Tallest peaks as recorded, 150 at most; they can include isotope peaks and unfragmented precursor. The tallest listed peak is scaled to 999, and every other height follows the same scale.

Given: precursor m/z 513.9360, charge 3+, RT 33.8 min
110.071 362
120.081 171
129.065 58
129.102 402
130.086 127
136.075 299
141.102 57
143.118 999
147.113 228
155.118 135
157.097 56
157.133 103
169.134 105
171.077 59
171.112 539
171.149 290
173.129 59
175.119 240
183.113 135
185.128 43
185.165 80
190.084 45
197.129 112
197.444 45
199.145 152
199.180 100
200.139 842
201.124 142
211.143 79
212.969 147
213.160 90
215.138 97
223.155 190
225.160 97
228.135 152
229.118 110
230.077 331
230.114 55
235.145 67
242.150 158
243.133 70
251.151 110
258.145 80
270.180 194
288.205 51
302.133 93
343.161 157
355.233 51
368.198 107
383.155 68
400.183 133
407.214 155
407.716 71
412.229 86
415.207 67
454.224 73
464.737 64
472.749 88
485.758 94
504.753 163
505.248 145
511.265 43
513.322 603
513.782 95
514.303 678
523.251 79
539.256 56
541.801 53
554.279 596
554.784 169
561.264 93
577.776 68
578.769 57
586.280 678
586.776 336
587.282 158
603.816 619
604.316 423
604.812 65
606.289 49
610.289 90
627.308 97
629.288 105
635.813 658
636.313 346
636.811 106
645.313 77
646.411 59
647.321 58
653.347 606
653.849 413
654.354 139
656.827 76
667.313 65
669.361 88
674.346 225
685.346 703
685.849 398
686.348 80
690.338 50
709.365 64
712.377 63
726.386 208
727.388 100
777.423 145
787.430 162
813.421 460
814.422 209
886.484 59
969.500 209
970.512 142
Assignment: GIVVYTGDRTVM[Oxidation]GR
Certainty: 0.95
Alternative assignments: nothing close
Modifications: oxidation on M12
Formula: C65H110N20O21S
Calculated mass: 1538.7875 Da
Matched intensity: 43%
Backbone bonds with an ion: 6 of 13
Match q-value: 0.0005
From protein: Sodium/potassium-transporting ATPase subunit alpha-1 (ATP1A1, Q08DA1)
Protein's organism: Bos taurus
What each peak is: y1 at 175.12, y6^2 at 368.20, y8^2 at 454.22, y10^2 at 586.28, y11^2 at 635.81, y12^2 at 685.35, b2 at 171.11, b3 at 270.18, y10-64^2 at 554.28, y11-64^2 at 603.82, y12-64^2 at 653.35, b9-17^2 at 472.75, a2 at 143.12, immonium Y at 136.08, y10-64^2 13C at 554.78, y10^2 13C at 586.78, y10^2 13C2 at 587.28, y11-64^2 13C at 604.32, y11^2 13C at 636.31, y11^2 13C2 at 636.81, y12-64^2 13C at 653.85, y12-64^2 13C2 at 654.35, y12^2 13C at 685.85, y12^2 13C2 at 686.35
Probable second peptide in the scan: AAVLLEQER, 2+, precursor 514.79. Ions: b3 at 242.15, b4 at 355.23, y4 at 561.26, y5 at 674.35, y6 at 787.43

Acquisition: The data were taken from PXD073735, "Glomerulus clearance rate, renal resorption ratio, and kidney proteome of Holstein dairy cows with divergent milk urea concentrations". Taxonomy: Bos taurus. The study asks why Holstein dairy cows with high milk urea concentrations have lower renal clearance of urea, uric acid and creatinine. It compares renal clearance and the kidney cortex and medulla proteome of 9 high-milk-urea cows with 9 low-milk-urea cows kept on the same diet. Recorded for this sample: strain: German Holstein; material: kidney cortex and medulla; medium: total mixed ration, 15% crude protein. Digestion: trypsin. Measured on Q Exactive HF.